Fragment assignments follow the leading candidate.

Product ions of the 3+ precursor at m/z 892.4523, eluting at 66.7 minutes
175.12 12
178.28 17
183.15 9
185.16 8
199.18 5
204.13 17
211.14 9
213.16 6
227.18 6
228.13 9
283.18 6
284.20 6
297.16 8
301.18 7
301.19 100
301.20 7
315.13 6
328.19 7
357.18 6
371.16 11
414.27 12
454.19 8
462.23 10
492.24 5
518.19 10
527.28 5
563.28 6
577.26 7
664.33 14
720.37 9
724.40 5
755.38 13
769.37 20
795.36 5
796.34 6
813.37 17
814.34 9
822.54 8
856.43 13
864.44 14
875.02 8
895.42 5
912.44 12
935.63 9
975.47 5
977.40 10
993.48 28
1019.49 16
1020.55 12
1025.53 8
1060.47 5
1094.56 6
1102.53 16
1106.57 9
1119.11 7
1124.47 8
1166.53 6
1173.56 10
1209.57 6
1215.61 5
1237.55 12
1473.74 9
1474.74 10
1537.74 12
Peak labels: 185.16 a2+ | 204.13 y2+ | 213.16 b2+ | 283.18 y3-H2O+ | 297.16 internal-PAQ | 301.19 y3+ | 315.13 internal-DAQ | 328.19 b3+ | 371.16 internal-PGTD | 414.27 y4+ | 518.19 internal-PGTDM(ox) | 527.28 b5+ | 720.37 internal-PAQYFL | 724.40 y6+ | 769.37 y14++ | 795.36 b8-H2O+ | 796.34 b8-NH3+ | 813.37 b8+ | 895.42 b9-NH3+ | 912.44 b9+ | 1020.55 y9+ | 1025.53 b10+ | 1473.74 y14-CH4SO+ | 1474.74 y14-CH4SO+ isotope | 1537.74 y14+
Putative peptide: IVDAQGNDVLIPGTDM(ox)PAQYFLPGK, probability 0.98
Modified residues: oxidation on M16
Monoisotopic mass: 2674.3313 Da
Precursor mass error: +1.4 ppm
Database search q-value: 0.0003
Organism: Escherichia coli
Precursor neutral mass: 2674.335 Da
Residues the ladder does not order: I1-V2, A4-Q5, G6-D8, P12-M16, P17-Q19, Y20-F21, G24-K25

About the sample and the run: Species of origin: Escherichia coli. Recorded for this sample: run type: fraction series; strain: K12; material: affinity pull-down eluate from cell lysate; genotype: SPA-tagged nusG; treatment: anti-FLAG pull-down, bait NusG; extract: sulfo-SDA crosslinked tryptic peptides, peptide size exclusion fraction; fraction: SEC fraction 07. The proteins were cleaved with trypsin. The peptides were measured on Orbitrap Fusion Lumos.